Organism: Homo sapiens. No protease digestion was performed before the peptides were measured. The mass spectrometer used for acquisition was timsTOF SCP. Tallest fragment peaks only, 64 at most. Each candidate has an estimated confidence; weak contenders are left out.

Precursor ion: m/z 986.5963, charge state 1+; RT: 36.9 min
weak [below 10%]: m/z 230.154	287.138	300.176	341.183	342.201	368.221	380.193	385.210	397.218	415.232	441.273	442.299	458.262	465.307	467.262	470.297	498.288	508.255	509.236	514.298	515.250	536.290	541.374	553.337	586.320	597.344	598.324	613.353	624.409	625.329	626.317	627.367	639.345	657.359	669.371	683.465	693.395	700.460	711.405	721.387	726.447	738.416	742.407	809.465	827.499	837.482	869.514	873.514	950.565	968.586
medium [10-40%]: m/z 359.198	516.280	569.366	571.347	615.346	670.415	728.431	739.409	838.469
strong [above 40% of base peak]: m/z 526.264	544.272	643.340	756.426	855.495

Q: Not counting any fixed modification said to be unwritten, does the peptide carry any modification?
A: No, there is none to report.

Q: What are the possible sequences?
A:
#1 GQTKEVLVI (near certain)

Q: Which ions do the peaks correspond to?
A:
- TK internal, 230.154
- b3, 287.138
- TKE-H2O internal, 341.183
- EVL internal, 342.201
- TKE internal, 359.198
- b4-H2O, 397.218
- b4, 415.232
- EVLV internal, 441.273
- TKEV internal, 458.262
- KEVL internal, 470.297
- a5, 516.280
- b5-H2O, 526.264
- b5, 544.272
- a6, 615.346
- b6-H2O, 625.329
- b6-NH3, 626.317
- b6, 643.340
- y6, 700.460
- a7, 728.431
- b7-H2O, 738.416
- b7-NH3, 739.409
- b7, 756.426
- a8, 827.499
- b8-H2O, 837.482
- b8-NH3, 838.469
- b8, 855.495
- parent-H2O, 968.586

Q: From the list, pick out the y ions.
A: y6.

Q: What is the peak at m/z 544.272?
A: The peak at m/z 544.272 is the ion b5, which here means the first 5 residues (GQTKE), charge 1+.

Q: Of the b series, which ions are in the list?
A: b3, b4, b5, b6, b7 and b8.

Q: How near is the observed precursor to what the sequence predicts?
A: Theory gives m/z 986.5881; the error is then +8.3 ppm.